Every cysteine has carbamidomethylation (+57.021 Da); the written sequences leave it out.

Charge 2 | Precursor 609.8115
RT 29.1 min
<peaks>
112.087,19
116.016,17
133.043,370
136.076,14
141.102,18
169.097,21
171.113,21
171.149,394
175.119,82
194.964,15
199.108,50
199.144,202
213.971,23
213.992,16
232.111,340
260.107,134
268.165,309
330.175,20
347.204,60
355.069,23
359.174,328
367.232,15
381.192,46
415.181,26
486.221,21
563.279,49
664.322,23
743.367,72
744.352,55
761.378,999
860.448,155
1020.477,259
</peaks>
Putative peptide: VVCVPTSEATR, confident
Modifications: only the fixed ones
Formula: C50H87N15O18S
Precursor mass error: +0.8 ppm
Bond coverage: 8 of 10
Order taken from the database: A9-T10
Assigned peaks: Imm-R-NH3 at 112.087; Imm-C(cam) at 133.043; internal PT-CO at 171.113; a(2) at 171.149; y(1) at 175.119; internal PT at 199.108; b(2) at 199.144; internal VC-CO at 232.111; internal VC at 260.107; y(3)-NH3 at 330.175; y(3) at 347.204; b(3) at 359.174; y(7)++ at 381.192; internal PTSE at 415.181; internal PTSEA at 486.221; y(5) at 563.279; y(6) at 664.322; b(7) at 743.367; y(7)-NH3 at 744.352; y(7) at 761.378; y(8) at 860.448; y(9) at 1020.477

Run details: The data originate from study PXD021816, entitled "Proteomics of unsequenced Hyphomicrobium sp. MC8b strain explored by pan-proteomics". The sample under study is from Hyphomicrobium sp. MC8b. Sample conditions: strain: MC8b; material: cells; medium: mineral minimal medium; time: exponential phase; genome: PRJEB40967. Proteolysis was carried out with trypsin. Tandem mass spectra were obtained on Q Exactive HF.